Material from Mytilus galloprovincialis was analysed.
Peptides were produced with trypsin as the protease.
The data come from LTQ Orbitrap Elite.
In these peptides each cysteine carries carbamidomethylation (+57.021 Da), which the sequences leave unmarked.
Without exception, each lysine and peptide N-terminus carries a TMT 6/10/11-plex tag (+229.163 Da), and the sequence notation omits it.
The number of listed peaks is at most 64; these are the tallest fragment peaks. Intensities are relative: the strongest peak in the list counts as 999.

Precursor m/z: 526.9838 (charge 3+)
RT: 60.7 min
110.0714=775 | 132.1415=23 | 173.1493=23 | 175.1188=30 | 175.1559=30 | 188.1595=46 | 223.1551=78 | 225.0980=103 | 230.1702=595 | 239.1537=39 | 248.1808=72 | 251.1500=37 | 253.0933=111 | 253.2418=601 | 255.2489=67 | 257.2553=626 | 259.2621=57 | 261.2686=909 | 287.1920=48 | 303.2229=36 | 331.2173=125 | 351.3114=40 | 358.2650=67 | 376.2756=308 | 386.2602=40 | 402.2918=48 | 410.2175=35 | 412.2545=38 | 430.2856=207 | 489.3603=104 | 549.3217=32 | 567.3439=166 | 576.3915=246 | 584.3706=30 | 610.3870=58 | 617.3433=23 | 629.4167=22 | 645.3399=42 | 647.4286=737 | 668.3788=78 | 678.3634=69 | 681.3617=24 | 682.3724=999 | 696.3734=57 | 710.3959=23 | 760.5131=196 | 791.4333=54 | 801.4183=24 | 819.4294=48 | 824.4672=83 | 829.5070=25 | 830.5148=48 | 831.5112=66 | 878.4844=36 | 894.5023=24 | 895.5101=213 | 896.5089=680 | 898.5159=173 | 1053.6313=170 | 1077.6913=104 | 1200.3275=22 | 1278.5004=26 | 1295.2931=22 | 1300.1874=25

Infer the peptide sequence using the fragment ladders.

Neutral precursor mass: 1577.930 Da, from m/z 526.9838 at charge 3+.

The y ions, taken from the C-terminus, build up from water plus a proton (19.018):
y1 376.2756: +357.2578 = K(+229.16)
y2 489.3603: +113.0847 = L/I
y3 576.3915: +87.0312 = S
y4 647.4286: +71.0371 = A
y5 760.5131: +113.0845 = L/I
How far from the last y ion to MH+? 818.42 = a gap, left open

From the N-terminus, the b series, with one proton (1.007) as its origin:
b1 331.2173: +330.2100 = T with the terminal +229.16
b2 430.2856: +99.0683 = V
b3 567.3439: +137.0583 = H
b4 682.3724: +115.0285 = D
b5 819.4294: +137.0570 = H

This spectrum was matched to TVHDHIASLK, which has a computed mass of 1577.930 Da. These steps cannot tell L from I.

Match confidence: 99%
Peak labels: imm(H) at 110.0714, internal HI-CO at 223.1551, internal HD-CO at 225.0980, cleaved tag at 230.1702, internal HI at 251.1500, internal HD at 253.0933, a1 at 303.2229, b1 at 331.2173, y1-H2O at 358.2650, y1 at 376.2756, a2 at 402.2918, b5 2+ at 410.2175, b2 at 430.2856, y2 at 489.3603, b3 at 567.3439, y3 at 576.3915, y4-H2O at 629.4167, y4 at 647.4286, b4 at 682.3724, y5 at 760.5131, a5 at 791.4333, b5-H2O at 801.4183, b5 at 819.4294